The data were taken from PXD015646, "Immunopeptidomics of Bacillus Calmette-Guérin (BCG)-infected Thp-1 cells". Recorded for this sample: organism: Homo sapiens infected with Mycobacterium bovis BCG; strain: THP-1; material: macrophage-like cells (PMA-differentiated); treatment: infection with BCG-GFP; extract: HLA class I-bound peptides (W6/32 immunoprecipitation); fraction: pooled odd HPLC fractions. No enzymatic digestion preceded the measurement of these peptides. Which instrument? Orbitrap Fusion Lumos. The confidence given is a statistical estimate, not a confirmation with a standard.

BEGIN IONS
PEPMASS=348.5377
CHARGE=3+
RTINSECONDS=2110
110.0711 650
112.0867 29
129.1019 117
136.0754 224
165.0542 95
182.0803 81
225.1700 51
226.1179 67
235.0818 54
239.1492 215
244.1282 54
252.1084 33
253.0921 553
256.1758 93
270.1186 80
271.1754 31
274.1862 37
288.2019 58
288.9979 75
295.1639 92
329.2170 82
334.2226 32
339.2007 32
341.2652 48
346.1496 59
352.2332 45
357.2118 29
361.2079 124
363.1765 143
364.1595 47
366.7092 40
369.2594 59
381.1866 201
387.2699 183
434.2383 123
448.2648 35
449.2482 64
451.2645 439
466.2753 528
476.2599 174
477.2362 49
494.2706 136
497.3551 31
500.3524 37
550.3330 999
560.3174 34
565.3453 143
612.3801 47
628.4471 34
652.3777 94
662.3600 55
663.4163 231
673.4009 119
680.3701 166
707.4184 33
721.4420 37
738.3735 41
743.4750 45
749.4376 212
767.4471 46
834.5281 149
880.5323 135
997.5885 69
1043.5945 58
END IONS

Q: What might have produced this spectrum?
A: HDKLVRLY 99%

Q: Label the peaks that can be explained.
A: imm(H) 110.0711 | imm(R-NH3) 112.0867 | imm(Y) 136.0754 | y1 182.0803 | b2-H2O 235.0818 | int(DK) 244.1282 | b2 253.0921 | int(VR) 256.1758 | y2 295.1639 | int(DKL) 357.2118 | b3-H2O 363.1765 | b3-NH3 364.1595 | b6-NH3^2 366.7092 | int(LVR) 369.2594 | b3 381.1866 | y3-NH3 434.2383 | y3 451.2645 | a4 466.2753 | b4-H2O 476.2599 | b4 494.2706 | int(KLVR) 497.3551 | y4 550.3330 | y5 663.4163 | a6 721.4420 | b6 749.4376 | prec 1043.5945

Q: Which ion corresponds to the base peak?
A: m/z 550.3330 = y4; the last 4 residues (VRLY), charge 1+.

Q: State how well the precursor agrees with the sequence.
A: Calculated m/z 348.5381 implies an error of -1.0 ppm.

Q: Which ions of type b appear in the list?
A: b2, b3, b4 and b6.

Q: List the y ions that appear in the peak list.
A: y1, y2, y3, y4 and y5.